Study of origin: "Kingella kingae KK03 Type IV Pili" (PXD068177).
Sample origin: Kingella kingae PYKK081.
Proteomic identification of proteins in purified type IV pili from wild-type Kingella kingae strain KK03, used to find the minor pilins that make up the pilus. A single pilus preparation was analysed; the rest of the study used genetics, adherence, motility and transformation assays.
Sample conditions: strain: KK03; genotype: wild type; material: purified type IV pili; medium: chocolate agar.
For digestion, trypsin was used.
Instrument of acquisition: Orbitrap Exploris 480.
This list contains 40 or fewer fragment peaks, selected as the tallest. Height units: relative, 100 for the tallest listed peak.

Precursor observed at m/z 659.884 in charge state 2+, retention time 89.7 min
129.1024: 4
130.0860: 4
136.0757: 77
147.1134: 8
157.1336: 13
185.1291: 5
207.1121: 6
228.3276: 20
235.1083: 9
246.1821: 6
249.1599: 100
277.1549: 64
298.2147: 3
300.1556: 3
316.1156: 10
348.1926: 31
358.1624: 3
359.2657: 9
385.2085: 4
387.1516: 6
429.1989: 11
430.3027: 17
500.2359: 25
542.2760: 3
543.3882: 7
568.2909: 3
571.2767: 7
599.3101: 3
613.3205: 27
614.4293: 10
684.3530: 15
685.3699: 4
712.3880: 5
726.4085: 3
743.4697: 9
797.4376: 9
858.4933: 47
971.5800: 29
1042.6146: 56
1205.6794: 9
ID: LYAIDEAIALVK (99%)
Chemical formula: C62H103N13O18
Theoretical neutral mass: 1317.7544 Da
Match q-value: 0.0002
Protein's organism: Kingella kingae
Measured neutral mass: 1317.753 Da
Residues the ladder does not order: none
Matched peaks:
mz,ion
249.16,a2
136.08,Imm-Y
277.15,b2
1042.61,y10
858.49,y8
348.19,b3
971.58,y9
430.30,y4
157.13,int AI-CO
429.20,int AIDE
316.12,int DEA
614.43,y6
359.27,y3
743.47,y7
235.11,int YA
1205.68,y11
147.11,y1
543.39,y5
207.11,int YA-CO
246.18,y2
185.13,int AI
129.10,y1-H2O
385.21,int EAIA
130.09,y1-NH3
298.21,int IAL
300.16,int AID
358.16,int IDE